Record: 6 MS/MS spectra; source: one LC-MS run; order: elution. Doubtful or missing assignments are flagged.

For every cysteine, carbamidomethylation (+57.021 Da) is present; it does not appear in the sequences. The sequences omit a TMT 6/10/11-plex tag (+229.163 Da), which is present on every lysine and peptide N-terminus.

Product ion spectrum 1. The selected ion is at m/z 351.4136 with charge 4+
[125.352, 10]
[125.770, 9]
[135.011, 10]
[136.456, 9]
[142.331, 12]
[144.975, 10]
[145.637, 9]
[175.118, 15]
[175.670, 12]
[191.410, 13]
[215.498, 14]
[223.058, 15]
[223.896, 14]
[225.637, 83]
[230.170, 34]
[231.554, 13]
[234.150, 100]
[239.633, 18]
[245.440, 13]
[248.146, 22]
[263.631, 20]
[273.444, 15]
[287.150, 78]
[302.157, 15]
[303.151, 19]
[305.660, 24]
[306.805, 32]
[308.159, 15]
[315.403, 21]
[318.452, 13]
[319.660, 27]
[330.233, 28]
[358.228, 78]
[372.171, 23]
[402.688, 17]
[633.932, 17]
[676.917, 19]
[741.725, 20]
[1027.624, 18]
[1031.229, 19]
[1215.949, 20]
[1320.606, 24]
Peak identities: nothing assigned
Proposed peptide: unidentified

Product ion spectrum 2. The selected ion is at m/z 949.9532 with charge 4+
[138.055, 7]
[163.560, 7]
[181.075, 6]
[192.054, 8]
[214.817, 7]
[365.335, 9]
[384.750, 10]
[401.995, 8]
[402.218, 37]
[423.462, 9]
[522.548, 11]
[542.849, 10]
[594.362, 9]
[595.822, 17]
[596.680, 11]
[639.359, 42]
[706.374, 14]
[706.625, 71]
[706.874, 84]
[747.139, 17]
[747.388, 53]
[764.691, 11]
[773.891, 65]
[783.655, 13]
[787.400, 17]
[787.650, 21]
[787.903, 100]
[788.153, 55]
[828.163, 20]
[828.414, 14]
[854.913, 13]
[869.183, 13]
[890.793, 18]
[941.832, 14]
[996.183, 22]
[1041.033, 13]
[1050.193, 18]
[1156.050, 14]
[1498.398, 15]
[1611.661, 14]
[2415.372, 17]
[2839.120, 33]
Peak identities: nothing assigned
Proposed peptide: unidentified

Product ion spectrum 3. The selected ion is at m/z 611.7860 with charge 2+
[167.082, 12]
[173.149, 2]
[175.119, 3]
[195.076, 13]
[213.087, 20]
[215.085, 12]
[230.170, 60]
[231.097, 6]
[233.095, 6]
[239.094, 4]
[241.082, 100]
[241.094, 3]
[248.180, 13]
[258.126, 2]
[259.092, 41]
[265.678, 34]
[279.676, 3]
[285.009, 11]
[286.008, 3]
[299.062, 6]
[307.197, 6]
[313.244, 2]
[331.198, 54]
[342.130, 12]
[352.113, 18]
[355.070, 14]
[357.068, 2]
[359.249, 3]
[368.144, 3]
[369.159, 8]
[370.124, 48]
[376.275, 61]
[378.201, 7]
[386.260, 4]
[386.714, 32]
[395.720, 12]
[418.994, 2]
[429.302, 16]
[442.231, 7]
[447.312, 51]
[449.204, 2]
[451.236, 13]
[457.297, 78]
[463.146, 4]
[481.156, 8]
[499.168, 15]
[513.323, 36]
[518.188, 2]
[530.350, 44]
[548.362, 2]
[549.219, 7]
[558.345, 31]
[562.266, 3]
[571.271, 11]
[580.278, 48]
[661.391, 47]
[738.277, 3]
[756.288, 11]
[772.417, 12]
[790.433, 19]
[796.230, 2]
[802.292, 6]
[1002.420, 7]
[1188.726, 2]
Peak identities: nothing assigned
Proposed peptide: no confident match

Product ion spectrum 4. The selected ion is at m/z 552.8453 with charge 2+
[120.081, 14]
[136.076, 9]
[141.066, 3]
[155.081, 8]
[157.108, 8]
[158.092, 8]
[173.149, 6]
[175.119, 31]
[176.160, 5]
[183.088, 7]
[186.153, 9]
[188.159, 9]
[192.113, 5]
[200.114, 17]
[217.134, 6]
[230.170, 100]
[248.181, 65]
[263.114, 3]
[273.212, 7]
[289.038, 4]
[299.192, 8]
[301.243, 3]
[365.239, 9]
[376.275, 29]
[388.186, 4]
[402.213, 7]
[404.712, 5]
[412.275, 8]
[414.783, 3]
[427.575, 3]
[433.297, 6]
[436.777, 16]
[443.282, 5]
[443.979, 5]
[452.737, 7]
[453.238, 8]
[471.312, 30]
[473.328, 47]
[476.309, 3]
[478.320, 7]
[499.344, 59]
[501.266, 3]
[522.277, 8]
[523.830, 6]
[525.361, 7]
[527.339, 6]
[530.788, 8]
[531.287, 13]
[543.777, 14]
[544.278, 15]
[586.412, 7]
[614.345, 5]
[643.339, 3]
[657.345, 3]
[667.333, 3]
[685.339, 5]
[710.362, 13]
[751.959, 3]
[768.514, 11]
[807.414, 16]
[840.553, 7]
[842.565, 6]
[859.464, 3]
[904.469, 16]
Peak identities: nothing assigned
Proposed peptide: no reliable match

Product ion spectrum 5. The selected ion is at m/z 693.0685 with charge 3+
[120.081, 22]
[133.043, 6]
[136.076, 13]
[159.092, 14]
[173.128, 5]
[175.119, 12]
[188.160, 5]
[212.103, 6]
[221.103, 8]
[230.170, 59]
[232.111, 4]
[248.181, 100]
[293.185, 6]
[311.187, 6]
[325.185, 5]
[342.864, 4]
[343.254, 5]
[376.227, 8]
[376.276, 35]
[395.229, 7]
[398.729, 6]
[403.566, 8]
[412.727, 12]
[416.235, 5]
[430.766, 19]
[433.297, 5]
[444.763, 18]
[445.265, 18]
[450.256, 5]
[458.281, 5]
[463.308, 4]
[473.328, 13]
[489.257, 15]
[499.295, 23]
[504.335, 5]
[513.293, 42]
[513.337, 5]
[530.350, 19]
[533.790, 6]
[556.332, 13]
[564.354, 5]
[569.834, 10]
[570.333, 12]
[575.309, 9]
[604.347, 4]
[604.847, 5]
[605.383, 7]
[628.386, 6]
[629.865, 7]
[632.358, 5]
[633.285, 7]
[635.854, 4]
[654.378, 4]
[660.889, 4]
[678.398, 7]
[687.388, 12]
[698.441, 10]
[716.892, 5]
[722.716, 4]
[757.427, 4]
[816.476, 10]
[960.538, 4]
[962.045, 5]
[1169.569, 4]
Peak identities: 230.170 [intact tag], 376.276 [y1], 530.350 [y3], 687.388 [b4], 412.727 [b5^2], 698.441 [y5], 575.309 [b8-H2O^2], 533.790 [b7^2], 458.281 [b2], 343.254 [b1], 433.297 [y2]
Proposed peptide: LDQTHLETVIPAPGK
Posterior probability: 75%

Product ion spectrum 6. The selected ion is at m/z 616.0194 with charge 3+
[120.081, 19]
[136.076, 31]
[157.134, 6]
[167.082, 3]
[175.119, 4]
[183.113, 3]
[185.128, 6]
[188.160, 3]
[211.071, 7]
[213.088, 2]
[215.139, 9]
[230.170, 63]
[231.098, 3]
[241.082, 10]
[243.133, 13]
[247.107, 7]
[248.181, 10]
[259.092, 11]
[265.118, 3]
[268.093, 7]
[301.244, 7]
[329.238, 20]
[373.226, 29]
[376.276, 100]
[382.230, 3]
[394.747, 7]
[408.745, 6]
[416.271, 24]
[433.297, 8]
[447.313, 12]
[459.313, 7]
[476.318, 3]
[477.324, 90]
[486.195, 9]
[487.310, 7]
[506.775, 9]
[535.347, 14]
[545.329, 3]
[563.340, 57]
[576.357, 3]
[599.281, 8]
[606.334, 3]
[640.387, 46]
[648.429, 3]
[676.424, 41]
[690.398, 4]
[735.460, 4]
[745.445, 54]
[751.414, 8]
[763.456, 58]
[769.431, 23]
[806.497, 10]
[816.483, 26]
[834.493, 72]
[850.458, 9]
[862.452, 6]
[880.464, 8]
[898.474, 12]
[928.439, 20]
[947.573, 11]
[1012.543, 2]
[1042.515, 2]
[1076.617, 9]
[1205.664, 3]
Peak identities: nothing assigned
Proposed peptide: not identified

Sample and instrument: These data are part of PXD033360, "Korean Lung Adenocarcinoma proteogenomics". The sample derives from Homo sapiens. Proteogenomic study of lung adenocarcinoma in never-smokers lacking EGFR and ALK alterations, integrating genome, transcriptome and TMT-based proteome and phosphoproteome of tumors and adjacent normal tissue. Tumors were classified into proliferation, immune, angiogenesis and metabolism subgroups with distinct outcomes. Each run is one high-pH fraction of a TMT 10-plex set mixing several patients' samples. The sample: material: lung tissue; clinical group: never-smoker lung adenocarcinoma without EGFR or ALK alteration; extract: tryptic peptides, high-pH reversed-phase fraction, global proteome; fraction: 24. Enzymatic digestion was performed using trypsin. Acquisition details: instrument Q Exactive, fragmentation HCD.